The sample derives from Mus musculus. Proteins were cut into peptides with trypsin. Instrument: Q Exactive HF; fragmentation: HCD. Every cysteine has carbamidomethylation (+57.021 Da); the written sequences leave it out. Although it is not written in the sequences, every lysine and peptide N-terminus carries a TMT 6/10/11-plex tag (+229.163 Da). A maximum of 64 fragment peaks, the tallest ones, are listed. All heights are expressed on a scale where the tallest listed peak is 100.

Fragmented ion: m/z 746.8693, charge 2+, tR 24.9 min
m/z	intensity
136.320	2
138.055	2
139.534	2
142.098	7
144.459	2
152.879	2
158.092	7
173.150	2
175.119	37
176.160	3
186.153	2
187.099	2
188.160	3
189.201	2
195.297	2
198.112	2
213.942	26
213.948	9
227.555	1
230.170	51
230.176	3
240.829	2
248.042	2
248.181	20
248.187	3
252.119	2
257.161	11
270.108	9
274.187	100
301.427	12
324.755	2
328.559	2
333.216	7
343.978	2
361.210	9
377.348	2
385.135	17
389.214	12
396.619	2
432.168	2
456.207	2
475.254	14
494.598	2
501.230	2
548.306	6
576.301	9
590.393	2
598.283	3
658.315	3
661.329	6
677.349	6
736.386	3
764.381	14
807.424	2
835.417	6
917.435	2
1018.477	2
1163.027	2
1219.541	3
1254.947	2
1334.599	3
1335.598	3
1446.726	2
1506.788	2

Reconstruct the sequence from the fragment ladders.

The precursor ion (m/z 746.8693, charge 2+) has a neutral mass of 1491.724 Da.

y ladder (C-terminus first), start = water + proton (19.018):
y1 175.119: +156.101 = R
y2 274.187: +99.068 = V
y3 389.214: +115.027 = D
y(n) 658.315: +269.101 = an unread stretch
y(n) 917.435: +259.120 = an unread stretch
y(n) 1018.477: +101.042 = T
Beyond the last y ion, up to the whole peptide (MH+): 474.25 = a mass that would fit M + N, after taking off the terminal +229.16

We read the b series from the N-terminus, starting from a proton (1.007):
b1 361.210: +360.203 = M with the terminal +229.16
b2 475.254: +114.044 = N
b3 576.301: +101.047 = T
b4 677.349: +101.048 = T
b5 764.381: +87.032 = S
b6 835.417: +71.036 = A
b(n) 1219.541: +384.124 = an unread stretch
From the final b ion to the full peptide (MH+, water subtracted): 255.18 = a mass that would fit R + V

Putting the steps together: MNTTSA[269.101]DVR. This is not a full sequence.

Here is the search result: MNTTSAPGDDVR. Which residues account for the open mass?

269.101 Da is PGD, whose residues add up to 269.101.
The whole peptide comes to 1491.719 Da, against 1491.724 measured.

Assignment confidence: very high
Assignments: 158.092 = y(1)-NH3, 175.119 = y(1), 230.170 = tag ion, 257.161 = y(2)-NH3, 270.108 = int PGD, 274.187 = y(2), 333.216 = a(1), 361.210 = b(1), 385.135 = int PGDD, 389.214 = y(3), 475.254 = b(2), 501.230 = y(10)-NH3^2, 548.306 = a(3), 576.301 = b(3), 658.315 = y(6), 677.349 = b(4), 736.386 = a(5), 764.381 = b(5), 807.424 = a(6), 835.417 = b(6), 917.435 = y(9), 1018.477 = y(10), 1219.541 = b(10)